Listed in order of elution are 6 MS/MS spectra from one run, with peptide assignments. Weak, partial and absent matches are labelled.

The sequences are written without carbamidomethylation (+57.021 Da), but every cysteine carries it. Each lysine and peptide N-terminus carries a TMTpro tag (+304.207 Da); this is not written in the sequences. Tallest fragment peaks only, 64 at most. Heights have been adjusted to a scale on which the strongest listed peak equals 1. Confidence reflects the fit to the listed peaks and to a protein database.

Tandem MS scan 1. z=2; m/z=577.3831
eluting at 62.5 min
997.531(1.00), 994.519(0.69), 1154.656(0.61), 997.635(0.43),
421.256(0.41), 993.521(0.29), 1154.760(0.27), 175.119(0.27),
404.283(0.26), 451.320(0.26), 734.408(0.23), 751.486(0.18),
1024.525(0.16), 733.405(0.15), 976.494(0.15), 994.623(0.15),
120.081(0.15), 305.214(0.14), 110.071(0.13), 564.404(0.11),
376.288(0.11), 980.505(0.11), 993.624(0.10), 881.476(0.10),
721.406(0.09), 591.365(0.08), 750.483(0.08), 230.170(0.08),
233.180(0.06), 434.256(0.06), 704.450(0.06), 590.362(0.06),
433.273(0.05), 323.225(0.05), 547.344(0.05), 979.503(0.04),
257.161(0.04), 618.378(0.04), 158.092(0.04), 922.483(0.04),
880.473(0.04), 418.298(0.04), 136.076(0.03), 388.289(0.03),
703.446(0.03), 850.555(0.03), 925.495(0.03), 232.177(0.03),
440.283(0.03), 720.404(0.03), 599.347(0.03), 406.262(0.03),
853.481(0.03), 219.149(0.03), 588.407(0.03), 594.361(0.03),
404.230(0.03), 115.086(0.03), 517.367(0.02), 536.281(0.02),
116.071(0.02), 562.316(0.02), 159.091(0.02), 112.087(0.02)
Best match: no reliable match
Measured neutral mass: 1152.752 Da

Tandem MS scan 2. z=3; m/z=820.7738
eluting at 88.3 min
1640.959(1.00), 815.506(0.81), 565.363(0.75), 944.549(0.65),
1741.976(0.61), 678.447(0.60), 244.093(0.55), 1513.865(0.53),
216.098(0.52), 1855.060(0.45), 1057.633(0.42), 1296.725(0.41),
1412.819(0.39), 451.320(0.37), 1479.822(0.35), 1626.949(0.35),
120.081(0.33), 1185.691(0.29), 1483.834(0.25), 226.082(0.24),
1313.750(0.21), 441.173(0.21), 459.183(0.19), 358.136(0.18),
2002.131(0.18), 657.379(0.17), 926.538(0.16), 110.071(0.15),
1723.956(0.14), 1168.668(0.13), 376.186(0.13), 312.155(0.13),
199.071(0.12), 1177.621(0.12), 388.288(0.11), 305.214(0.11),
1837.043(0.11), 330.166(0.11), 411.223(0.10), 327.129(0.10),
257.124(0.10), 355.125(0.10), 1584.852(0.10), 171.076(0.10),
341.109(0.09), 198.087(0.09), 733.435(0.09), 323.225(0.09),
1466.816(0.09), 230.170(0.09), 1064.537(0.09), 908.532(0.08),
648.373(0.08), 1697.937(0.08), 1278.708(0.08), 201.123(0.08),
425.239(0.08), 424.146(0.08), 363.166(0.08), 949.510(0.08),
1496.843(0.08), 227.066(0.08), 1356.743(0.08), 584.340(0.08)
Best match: not identified
Measured neutral mass: 2459.300 Da

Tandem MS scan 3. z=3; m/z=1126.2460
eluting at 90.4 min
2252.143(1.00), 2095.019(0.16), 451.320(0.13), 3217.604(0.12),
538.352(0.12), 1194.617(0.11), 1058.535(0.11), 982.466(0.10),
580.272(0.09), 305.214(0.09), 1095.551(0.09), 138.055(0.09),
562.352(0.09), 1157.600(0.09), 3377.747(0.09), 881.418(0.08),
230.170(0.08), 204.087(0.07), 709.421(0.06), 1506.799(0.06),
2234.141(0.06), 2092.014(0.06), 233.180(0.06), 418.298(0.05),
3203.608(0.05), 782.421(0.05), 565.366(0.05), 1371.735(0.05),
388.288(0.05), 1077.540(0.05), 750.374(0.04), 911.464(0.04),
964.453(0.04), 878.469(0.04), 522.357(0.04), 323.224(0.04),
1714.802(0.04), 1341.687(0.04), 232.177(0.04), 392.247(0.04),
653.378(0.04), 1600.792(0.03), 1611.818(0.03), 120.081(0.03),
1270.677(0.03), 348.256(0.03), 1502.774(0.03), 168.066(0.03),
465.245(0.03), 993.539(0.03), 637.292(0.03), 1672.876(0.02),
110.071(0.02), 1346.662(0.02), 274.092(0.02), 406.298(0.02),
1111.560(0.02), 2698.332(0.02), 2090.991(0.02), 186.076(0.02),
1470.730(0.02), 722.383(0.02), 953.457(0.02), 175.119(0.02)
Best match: not identified
Measured neutral mass: 3375.716 Da

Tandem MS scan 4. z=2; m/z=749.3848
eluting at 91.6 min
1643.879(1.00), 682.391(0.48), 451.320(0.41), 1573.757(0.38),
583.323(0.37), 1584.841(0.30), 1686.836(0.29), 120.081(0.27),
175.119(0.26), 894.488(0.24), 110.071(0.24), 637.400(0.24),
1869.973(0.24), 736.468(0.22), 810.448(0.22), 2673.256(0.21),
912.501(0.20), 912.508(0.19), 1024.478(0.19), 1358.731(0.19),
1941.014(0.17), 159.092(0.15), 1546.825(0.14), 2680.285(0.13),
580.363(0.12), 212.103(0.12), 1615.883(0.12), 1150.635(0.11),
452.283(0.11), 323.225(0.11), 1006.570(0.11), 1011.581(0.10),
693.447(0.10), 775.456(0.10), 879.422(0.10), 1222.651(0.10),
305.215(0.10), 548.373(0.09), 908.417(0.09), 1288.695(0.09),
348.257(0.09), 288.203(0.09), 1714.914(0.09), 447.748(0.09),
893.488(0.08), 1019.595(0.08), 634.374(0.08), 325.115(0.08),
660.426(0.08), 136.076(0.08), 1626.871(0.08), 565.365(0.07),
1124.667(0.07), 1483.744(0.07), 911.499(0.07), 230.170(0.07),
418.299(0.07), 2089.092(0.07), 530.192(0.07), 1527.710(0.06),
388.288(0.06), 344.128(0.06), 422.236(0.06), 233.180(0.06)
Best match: unassigned
Measured neutral mass: 1496.755 Da

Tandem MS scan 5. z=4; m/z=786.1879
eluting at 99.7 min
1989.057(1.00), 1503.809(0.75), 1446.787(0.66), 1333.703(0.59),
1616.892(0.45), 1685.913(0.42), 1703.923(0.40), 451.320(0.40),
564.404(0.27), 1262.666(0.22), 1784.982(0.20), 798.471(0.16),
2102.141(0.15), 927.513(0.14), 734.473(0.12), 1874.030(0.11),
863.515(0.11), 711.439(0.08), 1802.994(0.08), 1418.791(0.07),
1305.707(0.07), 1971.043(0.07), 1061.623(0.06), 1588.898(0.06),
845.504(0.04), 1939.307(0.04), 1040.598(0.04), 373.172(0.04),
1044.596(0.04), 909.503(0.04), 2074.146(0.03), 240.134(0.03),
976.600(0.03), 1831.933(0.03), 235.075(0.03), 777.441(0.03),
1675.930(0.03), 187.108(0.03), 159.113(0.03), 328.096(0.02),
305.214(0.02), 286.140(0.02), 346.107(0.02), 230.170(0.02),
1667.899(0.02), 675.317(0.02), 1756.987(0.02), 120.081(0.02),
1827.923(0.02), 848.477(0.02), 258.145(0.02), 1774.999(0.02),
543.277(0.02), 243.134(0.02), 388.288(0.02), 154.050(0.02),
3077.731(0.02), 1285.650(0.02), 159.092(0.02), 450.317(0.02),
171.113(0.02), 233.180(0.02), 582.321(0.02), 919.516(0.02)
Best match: not identified
Measured neutral mass: 3140.722 Da

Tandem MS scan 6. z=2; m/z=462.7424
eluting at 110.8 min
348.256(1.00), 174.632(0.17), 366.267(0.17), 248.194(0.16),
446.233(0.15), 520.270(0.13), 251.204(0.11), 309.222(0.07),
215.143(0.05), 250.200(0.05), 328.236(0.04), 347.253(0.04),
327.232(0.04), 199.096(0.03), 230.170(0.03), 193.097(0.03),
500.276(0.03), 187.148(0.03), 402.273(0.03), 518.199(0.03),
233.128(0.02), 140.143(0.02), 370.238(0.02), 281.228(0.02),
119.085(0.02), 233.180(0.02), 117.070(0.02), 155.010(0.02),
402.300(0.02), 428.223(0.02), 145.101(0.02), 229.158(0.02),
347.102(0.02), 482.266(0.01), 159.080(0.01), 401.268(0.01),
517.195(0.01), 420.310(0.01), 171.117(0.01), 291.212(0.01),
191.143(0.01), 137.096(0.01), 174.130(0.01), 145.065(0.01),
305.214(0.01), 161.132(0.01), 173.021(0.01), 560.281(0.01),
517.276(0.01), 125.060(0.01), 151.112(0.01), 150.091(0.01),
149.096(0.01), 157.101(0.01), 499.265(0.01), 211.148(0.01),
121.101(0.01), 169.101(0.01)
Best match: unknown
Measured neutral mass: 923.470 Da

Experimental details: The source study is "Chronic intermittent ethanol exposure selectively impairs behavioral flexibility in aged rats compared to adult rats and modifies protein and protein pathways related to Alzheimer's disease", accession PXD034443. Sample source (organism): Rattus norvegicus. Conditions of this sample: material: hippocampus; time: aged (70 weeks old at start); tmt mix: ethanol gavage and water gavage rats; fraction: 22. Peptides were generated by digestion with trypsin. Mass spectrometer: Q Exactive HF.